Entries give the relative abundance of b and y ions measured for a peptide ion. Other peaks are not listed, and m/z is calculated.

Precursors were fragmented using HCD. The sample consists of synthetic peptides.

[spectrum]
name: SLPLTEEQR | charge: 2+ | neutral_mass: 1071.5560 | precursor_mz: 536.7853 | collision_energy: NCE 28
# m/z	height	Ion
175.119	8	y1
201.123	57	b2
298.176	11	b3
303.178	22	y2
388.201	4	y6++
411.260	2	b4
432.220	17	y3
436.727	1000	y7++
493.269	6	y8++
512.308	1	b5
561.263	35	y4
662.310	198	y5
775.394	66	y6
872.447	243	y7

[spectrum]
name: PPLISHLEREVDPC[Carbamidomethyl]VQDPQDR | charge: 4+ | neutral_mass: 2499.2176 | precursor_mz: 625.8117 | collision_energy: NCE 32
# m/z	height	Ion
175.119	148	y1
195.113	15	b2
258.132	146	y4++
290.146	30	y2
308.197	34	b3
315.646	14	y5++
323.190	17	b6++
379.675	14	y6++
418.204	43	y3
421.281	30	b4
429.209	8	y7++
462.917	264	b12+++
495.268	68	b13+++
508.313	21	b5
515.257	1000	y4
522.303	11	b9++
548.612	42	b14+++
557.751	27	y9++
586.825	39	b10++
630.284	266	y5
636.359	84	b11++
662.663	9	b17+++
693.872	829	b12++
742.399	106	b13++
758.343	319	y6
769.378	18	y19+++
822.414	455	b14++
857.411	125	y7
871.948	71	b15++
928.434	10	y15++
935.978	13	b16++
993.491	23	b17++
1114.495	26	y9
1386.738	43	b12

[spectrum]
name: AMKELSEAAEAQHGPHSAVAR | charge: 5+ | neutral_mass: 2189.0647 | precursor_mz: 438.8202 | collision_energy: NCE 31
# m/z	height	Ion
175.119	315	y1
203.085	101	b2
246.156	123	y2
311.167	103	y9+++
320.680	156	y6++
330.673	83	b6++
331.180	97	b3
345.224	150	y3
369.206	90	y7++
377.532	172	y11+++
397.717	371	y8++
416.262	240	y4
420.546	114	y12+++
444.225	295	y13+++
460.222	227	b4
466.246	1000	y9++
467.904	235	y14+++
503.294	585	y5
565.794	583	y11++
573.307	88	b5
630.316	490	y12++
640.353	165	y6
660.339	86	b6
665.834	440	y13++
701.353	186	y14++
737.405	475	y7
794.427	739	y8
931.486	225	y9

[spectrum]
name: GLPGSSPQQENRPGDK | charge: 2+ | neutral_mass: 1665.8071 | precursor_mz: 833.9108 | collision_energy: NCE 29
# m/z	height	Ion
147.113	14	y1
171.113	5	b2
325.187	6	b4
412.219	9	b5
416.214	45	y4
499.251	11	b6
572.315	10	y5
584.789	50	y10++
628.305	49	y11++
671.821	33	y12++
686.358	19	y6
700.332	18	y13++
748.858	1000	y14++
760.858	5	b15++
805.400	9	y15++
815.401	27	y7
943.459	18	y8
1071.518	6	y9
1168.571	138	y10
1251.608	12	b12
1255.603	31	y11
1342.635	13	y12
1399.656	27	y13
1496.709	24	y14
1520.709	9	b15

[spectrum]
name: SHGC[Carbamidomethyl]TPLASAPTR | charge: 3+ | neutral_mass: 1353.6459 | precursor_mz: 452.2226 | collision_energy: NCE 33
# m/z	height	Ion
175.119	683	y1
187.113	193	y3++
225.098	338	b2
272.103	78	b5++
276.167	42	y2
282.120	77	b3
320.629	258	b6++
373.219	721	y3
412.690	50	b8++
442.150	104	b4
444.257	280	y4
531.289	956	y5
543.198	921	b5
602.326	1000	y6
715.410	148	y7
753.335	177	b7

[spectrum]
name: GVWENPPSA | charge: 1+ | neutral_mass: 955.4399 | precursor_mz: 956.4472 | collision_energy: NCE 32
# m/z	height	Ion
157.097	9	b2
177.087	29	y2
274.140	184	y3
343.176	31	b3
371.193	1000	y4
472.219	26	b4
485.235	28	y5
586.262	10	b5
683.315	20	b6

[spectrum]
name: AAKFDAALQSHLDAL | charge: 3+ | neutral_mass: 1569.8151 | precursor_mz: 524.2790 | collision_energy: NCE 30
# m/z	height	Ion
132.102	1000	y1
143.081	79	b2
203.139	283	y2
271.176	90	b3
302.658	41	b6++
338.177	160	b7++
392.203	34	y7++
418.245	162	b4
448.745	43	y8++
533.272	404	b5
568.309	112	y5
570.793	128	b11++
604.309	485	b6
627.336	93	b12++
655.341	263	y6
675.346	932	b7
684.849	736	b13++
720.367	325	b14++
783.400	302	y7
788.430	147	b8
896.484	102	y8
916.489	67	b9
1003.521	41	b10

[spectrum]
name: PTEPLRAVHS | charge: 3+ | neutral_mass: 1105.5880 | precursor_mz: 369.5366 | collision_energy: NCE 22
# m/z	height	Ion
106.050	63	y1
199.108	64	b2
243.109	55	y2
328.150	25	b3
342.177	5	y3
347.698	13	b6++
383.216	38	b7++
390.230	365	y7++
413.214	10	y4
425.203	11	b4
432.751	197	b8++
454.751	256	y8++
501.280	113	b9++
505.275	1000	y9++
682.399	6	y6
765.425	12	b7
779.452	122	y7
864.494	35	b8

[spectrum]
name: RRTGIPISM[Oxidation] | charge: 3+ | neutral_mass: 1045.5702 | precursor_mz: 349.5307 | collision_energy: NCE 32
# m/z	height	Ion
157.108	20	b2++
166.053	398	y1
207.632	25	b3++
236.143	200	b4++
253.085	184	y2
292.685	713	b5++
313.210	8	b2
341.211	1000	b6++
397.753	176	b7++
441.269	27	b8++
471.279	45	b4
584.363	149	b5
681.415	44	b6
794.500	9	b7

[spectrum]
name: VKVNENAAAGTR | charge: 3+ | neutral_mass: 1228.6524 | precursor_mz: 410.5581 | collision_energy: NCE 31
# m/z	height	Ion
175.119	124	y1
202.616	29	y4++
228.171	47	b2
238.135	7	y5++
273.653	2	y6++
276.167	41	y2
285.666	8	b5++
327.239	15	b3
333.188	458	y3
342.687	50	b6++
378.206	34	b7++
404.225	1000	y4
441.282	12	b4
475.262	466	y5
546.299	108	y6
565.799	18	y11++
570.325	45	b5
660.342	24	y7
684.367	77	b6
755.405	89	b7
789.385	9	y8
826.442	15	b8
903.428	10	y9
1002.496	3	y10

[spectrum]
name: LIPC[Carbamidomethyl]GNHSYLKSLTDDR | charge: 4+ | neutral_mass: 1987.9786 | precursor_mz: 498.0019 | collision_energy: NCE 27
# m/z	height	Ion
175.119	21	y1
227.175	88	b2
290.146	89	y2
405.173	8	y3
417.719	14	y7++
474.261	8	y8++
495.262	2	b13+++
502.583	10	y13+++
506.221	32	y4
555.793	15	y9++
555.927	34	y14+++
567.287	2	b15+++
588.277	1000	y15+++
599.309	24	y10++
619.305	17	y5
625.972	8	y16+++
667.839	5	y11++
706.337	70	y6
724.860	4	y12++
753.371	48	y13++
833.386	52	y14++
834.432	15	y7
947.516	8	y8
1110.579	2	y9